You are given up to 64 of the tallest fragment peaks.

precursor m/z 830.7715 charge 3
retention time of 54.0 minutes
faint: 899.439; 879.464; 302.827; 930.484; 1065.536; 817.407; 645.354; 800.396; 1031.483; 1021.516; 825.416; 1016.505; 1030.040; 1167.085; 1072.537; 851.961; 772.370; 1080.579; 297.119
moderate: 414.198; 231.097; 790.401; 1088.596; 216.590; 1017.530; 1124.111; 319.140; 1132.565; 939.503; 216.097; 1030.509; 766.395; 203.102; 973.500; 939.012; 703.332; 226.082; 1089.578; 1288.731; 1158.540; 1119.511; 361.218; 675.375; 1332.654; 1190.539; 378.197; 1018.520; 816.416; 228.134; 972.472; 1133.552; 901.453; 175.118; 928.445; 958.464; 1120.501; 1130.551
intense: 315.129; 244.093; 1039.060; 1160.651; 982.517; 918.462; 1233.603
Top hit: NEAVISSSANTQKPALLSSTLSSGK 90%
Modified residues: none | Calculated monoisotopic mass: 2489.2973 Da | Mass error: -1.9 ppm | Matched intensity: 44% | Bond coverage: 7 of 24 | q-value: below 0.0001 | Order not shown by the fragments: N1-E2, S6-K13, P14-L17, S18-L21, S22-K25
Marked peaks: 216.097 = a2, 226.082 = b2-H2O, 244.093 = b2, 297.119 = b3-H2O, 315.129 = b3, 378.197 = y4, 414.198 = b4, 766.395 = y8, 930.484 = y19-NH3^2, 982.517 = y20^2, 1039.060 = y21^2, 1088.596 = y22^2, 1124.111 = y23^2, 1160.651 = y12
Likely co-fragmented peptide: EIRESTGAQVQVAGDMLPNSTER (3+, m/z 830.08): 175.118 = y1, 703.332 = y6, 816.416 = y7, 972.472 = b9, 1119.511 = y10, 1190.539 = y11

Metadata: The sample is from Mus musculus. Sample conditions: strain: NRAS-mutated mouse melanoma cells; material: cultured melanoma cells; medium: HAM F-12 with 10% fetal bovine serum; extract: anti-ARAF immunoprecipitation, on-bead tryptic digest. Protease used: trypsin. Spectra were acquired by HCD fragmentation; the instrument was Q Exactive HF-X.